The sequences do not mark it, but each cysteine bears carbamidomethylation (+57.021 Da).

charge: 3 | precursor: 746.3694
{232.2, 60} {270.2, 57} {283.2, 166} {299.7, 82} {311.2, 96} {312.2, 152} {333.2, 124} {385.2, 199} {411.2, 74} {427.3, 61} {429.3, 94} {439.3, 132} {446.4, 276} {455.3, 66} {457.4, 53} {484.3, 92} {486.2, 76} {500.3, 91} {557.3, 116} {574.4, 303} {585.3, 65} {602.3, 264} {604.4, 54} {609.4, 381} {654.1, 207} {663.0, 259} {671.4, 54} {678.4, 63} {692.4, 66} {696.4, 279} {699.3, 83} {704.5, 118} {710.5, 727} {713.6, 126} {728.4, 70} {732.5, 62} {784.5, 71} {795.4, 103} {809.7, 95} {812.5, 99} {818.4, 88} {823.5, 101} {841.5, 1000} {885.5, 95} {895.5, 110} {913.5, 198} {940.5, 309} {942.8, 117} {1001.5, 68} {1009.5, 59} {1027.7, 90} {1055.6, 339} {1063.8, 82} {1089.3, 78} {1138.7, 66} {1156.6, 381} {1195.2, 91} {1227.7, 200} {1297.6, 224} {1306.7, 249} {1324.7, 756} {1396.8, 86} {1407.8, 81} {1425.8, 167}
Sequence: FYAGYPITPATDVMTYLTGR
Confidence: near certain, 99%
PTMs: none
Matched intensity: 72%
Bond coverage: 16 of 19
Order not shown by the fragments: F1-Y2, A3-G4, G19-R20
Ions assigned: 232.2 [y2]; 333.2 [y3]; 446.4 [y4]; 609.4 [y5]; 710.5 [y6]; 841.5 [y7]; 940.5 [y8]; 1055.6 [y9]; 1156.6 [y10]; 1227.7 [y11]; 1324.7 [y12]; 663.0 [y12²⁺]; 1425.8 [y13]; 713.6 [y13²⁺]; 818.4 [y15²⁺]; 311.2 [b2]; 439.3 [b4]; 602.3 [b5]; 699.3 [b6]; 812.5 [b7]; 913.5 [b8]; 457.4 [b8²⁺]; 1297.6 [b12]; 1396.8 [b13]; 429.3 [y4-NH3]; 692.4 [y6-H2O]; 823.5 [y7-H2O]; 1138.7 [y10-H2O]; 654.1 [y12-H2O²⁺]; 704.5 [y13-H2O²⁺]; 809.7 [y15-H2O²⁺]; 585.3 [b5-NH3]; 895.5 [b8-H2O]; 283.2 [a2]; 411.2 [a4]; 671.4 [a6]; 784.5 [a7]

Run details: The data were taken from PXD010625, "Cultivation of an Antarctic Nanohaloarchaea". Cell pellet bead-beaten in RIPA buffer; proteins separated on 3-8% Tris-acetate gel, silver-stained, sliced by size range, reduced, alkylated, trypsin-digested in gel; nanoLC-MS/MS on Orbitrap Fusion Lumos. Sample conditions: run type: fraction series; organism: Candidatus Nanohaloarchaeum antarcticus with Halorubrum lacusprofundi (enrichment co-culture); material: cells (whole cell protein extract); extract: SDS-PAGE gel slice, in-gel trypsin digest; fraction: gel slice 52-95 kDa. Proteins were digested with trypsin. Acquired on Orbitrap Fusion Lumos. Expect fragment mass errors of up to 0.5 m/z.